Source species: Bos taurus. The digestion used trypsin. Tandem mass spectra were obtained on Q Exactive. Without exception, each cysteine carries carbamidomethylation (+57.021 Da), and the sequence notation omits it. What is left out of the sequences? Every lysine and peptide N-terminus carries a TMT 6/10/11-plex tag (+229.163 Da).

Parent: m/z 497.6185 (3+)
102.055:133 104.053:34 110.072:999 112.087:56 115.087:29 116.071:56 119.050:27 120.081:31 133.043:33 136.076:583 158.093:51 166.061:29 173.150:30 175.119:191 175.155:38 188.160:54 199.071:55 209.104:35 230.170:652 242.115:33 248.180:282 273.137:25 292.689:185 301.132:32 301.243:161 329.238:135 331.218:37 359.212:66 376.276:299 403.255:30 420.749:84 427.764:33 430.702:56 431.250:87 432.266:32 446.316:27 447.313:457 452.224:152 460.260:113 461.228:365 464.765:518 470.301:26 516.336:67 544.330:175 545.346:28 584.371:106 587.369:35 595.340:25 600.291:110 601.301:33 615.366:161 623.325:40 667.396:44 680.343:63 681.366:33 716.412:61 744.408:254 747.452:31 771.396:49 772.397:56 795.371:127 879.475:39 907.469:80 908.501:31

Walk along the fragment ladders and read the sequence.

Precursor m/z = 497.6185, charge = 3+, neutral mass = 1489.834 Da.

Here is the y series, read from the C-terminus and starting from water plus a proton (19.018):
y1 376.276: +357.258 = K(+229.16)
y2 447.313: +71.037 = A
y3 584.371: +137.058 = H
From the final y ion to the whole peptide (MH+): 906.47 = an unread stretch

We read the b series from the N-terminus, starting from a proton (1.007):
b? 544.330: +543.323 = an unread stretch
b? 615.366: +71.036 = A
b? 744.408: +129.042 = E
b? 907.469: +163.061 = Y
Remaining mass between the last b ion and MH+ - H2O: 565.36 = an unread stretch

From these steps alone: [gap 543.323]AEYHAK.

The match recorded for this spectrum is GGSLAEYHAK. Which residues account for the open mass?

Gap 543.323 -> [+229.1629]-GGSL (543.322)
Total: 1489.829 Da calculated, 1489.834 Da from the precursor.

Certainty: 0.99
Annotated peaks: 102.06 imm. E, 110.07 imm. H, 136.08 imm. Y, 209.10 internal-HA, 230.17 tag ion, 292.69 y3++, 376.28 y1, 447.31 y2, 516.34 a4, 544.33 b4, 584.37 y3, 587.37 a5, 615.37 b5, 716.41 a6, 744.41 b6, 879.48 a7, 907.47 b7